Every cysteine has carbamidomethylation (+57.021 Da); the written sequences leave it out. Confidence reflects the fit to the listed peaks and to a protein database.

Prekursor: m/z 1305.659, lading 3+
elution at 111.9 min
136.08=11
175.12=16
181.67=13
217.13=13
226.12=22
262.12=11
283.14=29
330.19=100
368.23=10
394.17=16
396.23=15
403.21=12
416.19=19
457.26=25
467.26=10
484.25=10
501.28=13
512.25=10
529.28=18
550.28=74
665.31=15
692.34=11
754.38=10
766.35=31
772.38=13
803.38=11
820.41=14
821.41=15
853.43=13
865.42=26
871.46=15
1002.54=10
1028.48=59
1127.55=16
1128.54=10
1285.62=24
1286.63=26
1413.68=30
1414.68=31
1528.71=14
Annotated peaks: y1 = 175.12, y3 = 403.21, y4 = 550.28, y5 = 665.31, y6 = 766.35, y7 = 865.42, y8 = 1028.48, y9 = 1127.55, y11 = 1285.62, y13 = 1413.68, y14 = 1528.71, b11 = 1002.54, b9-H2O = 772.38, b10-H2O = 871.46, QP internal = 226.12, FN internal = 262.12, PQG internal = 283.14, PQGL internal = 396.23, PFNG internal = 416.19, PQGLA internal = 467.26, PFNGL internal = 529.28, Imm-Y = 136.08, y11 iso1 = 1286.63, y13 iso1 = 1414.68
Proposed sequence: LATGSTGTTVLPFNGLYQPQGLAVDGAGTVYVTDFNNR 90%
Formula: C174H268N46O57 | Monoisotopic mass: 3913.9486 Da | Bonds covered: 12 of 37 | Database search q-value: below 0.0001 | Protein: Serine/threonine-protein kinase PknD (pknD, P9WI79) | Location: 453-490 | Taxon: Mycobacterium tuberculosis | Precursor neutral mass: 3913.955 Da | Order not fixed by the main ion series: L1-L11, P12-V24, G26-A27, G28-T29

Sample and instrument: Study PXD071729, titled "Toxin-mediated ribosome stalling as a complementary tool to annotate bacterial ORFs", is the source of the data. The sample was sourced from Mycobacterium tuberculosis H37Rv. The protease used was trypsin. Mass spectrometer: Orbitrap Eclipse.